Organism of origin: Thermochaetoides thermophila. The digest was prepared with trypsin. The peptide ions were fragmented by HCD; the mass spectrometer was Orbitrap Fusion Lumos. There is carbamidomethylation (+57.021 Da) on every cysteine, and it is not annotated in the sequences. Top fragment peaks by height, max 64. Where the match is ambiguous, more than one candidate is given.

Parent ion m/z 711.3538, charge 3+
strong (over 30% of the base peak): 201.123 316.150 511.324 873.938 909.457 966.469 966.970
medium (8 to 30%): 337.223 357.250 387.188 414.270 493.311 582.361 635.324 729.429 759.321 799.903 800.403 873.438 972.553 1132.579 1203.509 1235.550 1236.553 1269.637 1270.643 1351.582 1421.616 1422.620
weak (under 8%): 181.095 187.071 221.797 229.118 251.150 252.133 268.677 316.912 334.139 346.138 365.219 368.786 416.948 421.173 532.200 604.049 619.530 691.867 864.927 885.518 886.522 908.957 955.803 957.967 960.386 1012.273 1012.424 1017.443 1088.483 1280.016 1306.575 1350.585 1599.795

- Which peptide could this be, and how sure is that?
    SLDAFSELHCSGVFAPGPLK (99%)

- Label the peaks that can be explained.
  {"int. DA": 187.071, "b2+": 201.123, "int. LD": 229.118, "int. LH": 251.150, "int. PGP": 252.133, "b3+": 316.150, "int. DAF": 334.139, "y3+": 357.250, "y7++": 365.219, "b4+": 387.188, "y4+": 414.270, "int. DAFS": 421.173, "y5+": 511.324, "y6+": 582.361, "y12++": 635.324, "y13++": 691.867, "y7+": 729.429, "y15++": 799.903, "y15++ isotope": 800.403, "y16-NH3++": 864.927, "y16++": 873.438, "y9+": 885.518, "y17++": 908.957, "y18++": 966.469, "y10+": 972.553, "y11+": 1132.579, "y12+": 1269.637, "y12+ isotope": 1270.643}

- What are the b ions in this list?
  b2, b3 and b4.

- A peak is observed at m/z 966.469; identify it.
  Ion y18++ is the peak at m/z 966.469: the last 18 residues (DAFSELHCSGVFAPGPLK), charge 2+.

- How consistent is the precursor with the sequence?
  Referenced to the computed m/z of 711.3542, the error is -0.6 ppm.

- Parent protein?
  Cholesterol oxidase (CTHT_0027980, G0S7F7, Chaetomium thermophilum), residues 163 to 182.